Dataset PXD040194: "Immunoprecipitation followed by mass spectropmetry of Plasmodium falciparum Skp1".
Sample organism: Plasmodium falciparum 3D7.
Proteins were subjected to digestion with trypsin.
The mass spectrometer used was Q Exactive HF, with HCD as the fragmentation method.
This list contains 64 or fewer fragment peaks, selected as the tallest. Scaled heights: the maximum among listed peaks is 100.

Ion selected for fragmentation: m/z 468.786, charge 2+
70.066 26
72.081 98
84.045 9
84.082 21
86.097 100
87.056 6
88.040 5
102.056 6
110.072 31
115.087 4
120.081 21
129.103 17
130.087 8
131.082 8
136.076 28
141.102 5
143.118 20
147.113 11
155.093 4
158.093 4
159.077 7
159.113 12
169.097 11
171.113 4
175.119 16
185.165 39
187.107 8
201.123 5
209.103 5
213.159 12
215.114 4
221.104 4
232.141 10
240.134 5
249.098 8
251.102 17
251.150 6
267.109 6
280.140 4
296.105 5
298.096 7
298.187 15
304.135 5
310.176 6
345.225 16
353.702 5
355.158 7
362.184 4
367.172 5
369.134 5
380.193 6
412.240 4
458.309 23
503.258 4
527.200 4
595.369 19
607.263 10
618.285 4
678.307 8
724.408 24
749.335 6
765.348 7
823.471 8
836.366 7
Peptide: IVEHLLGR (99%)
Intensity explained: 61%; Bonds covered: 7 of 7; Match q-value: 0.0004; Taxon: Plasmodium falciparum; Stretches of unproven order: none
Peak annotations: 72.08 imm(V) | 84.05 imm(E-18) | 86.10 imm(L/I) | 102.06 imm(E) | 110.07 imm(H) | 143.12 int LG-28 | 158.09 y1-17 | 171.11 int LG | 175.12 y1 | 185.17 a2 | 213.16 b2 | 215.11 y2-17 | 232.14 y2 | 240.13 b4^2 | 249.10 int EH-18 | 251.15 int HL | 267.11 int EH | 298.19 y5^2 | 345.23 y3 | 353.70 y6-18^2 | 362.18 int EHL-18 | 380.19 int EHL | 412.24 y7^2 | 458.31 y4 | 595.37 y5 | 724.41 y6 | 823.47 y7